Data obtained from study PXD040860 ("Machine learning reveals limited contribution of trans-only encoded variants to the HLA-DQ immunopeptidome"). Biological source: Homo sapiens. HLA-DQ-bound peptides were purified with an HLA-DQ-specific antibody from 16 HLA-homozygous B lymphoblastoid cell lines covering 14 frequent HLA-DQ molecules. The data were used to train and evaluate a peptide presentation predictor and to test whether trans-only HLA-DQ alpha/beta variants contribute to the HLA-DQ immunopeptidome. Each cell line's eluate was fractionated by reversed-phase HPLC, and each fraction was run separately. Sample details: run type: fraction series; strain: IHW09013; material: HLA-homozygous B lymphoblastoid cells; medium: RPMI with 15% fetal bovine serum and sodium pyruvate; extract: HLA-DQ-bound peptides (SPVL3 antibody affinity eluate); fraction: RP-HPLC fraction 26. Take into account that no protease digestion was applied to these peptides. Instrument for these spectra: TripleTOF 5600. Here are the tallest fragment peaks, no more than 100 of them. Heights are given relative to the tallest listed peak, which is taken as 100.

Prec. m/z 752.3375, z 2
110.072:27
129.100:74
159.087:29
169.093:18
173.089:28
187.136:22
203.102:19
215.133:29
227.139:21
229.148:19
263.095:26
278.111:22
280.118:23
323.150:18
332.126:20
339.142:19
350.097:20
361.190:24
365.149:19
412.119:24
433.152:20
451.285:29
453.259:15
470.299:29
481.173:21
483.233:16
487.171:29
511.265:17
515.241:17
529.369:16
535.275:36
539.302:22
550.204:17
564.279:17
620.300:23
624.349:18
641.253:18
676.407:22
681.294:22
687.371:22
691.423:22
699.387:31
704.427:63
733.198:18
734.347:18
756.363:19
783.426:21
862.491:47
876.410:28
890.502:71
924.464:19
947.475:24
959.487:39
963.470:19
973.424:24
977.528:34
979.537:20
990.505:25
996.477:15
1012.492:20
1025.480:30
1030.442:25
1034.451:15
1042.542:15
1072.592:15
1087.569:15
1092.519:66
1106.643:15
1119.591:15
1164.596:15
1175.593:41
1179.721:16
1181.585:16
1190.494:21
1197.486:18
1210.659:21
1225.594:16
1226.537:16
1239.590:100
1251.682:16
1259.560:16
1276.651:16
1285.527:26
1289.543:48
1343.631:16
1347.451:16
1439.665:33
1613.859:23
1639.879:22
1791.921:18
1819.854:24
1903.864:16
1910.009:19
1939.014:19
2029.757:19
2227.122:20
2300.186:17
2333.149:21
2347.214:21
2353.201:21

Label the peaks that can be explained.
{"b2": 215.133, "y3": 412.119, "b4": 470.299, "b10^2": 620.300, "b6-17": 687.371, "b6": 704.427, "a7": 862.491, "b7": 890.502, "b8-18": 959.487, "b8": 977.528, "b9": 1092.519, "b10-64": 1175.593, "y9": 1190.494, "b10": 1239.590, "y10": 1289.543}

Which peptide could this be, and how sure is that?
TLVRSFWSDM(ox)MD
Match probability: 98%

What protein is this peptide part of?
Transmembrane protein 59 (TMEM59, Q9BXS4), residues 145 to 156.

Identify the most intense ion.
The ion b10 gives the peak at m/z 1239.590; it corresponds to the first 10 residues (TLVRSFWSDM), charge 1+.

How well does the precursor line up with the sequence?
Calc. m/z 752.3340, error +4.7 ppm.